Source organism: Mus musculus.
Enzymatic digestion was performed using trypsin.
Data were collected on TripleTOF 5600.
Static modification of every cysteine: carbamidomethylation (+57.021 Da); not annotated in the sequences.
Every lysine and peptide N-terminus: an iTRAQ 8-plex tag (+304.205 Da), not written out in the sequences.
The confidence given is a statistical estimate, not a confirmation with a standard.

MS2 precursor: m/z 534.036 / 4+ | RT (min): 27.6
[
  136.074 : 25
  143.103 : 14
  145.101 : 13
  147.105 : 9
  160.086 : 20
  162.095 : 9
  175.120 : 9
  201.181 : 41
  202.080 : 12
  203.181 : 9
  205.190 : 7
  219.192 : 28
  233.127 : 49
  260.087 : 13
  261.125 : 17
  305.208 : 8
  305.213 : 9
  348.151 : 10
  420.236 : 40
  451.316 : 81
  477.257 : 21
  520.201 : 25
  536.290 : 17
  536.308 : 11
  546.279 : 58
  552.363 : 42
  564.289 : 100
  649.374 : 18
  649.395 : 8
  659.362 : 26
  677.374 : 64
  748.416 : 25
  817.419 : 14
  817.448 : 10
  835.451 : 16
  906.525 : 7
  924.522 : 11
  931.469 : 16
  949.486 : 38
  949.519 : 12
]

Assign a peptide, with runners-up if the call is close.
{"DGSLASNPYSGDLTK": "99%"}

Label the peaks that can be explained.
136.074 imm Y
202.080 int SN
233.127 int PY-CO
260.087 int SGD
261.125 int PY
305.213 tag ion
348.151 int PYS
420.236 b1
451.316 y1
477.257 b2
520.201 int PYSGD
536.290 a3
546.279 b3-H2O
552.363 y2
564.289 b3
659.362 b4-H2O
677.374 b4
748.416 b5
835.451 b6
906.525 y6-H2O
924.522 y6
931.469 b7-H2O
949.486 b7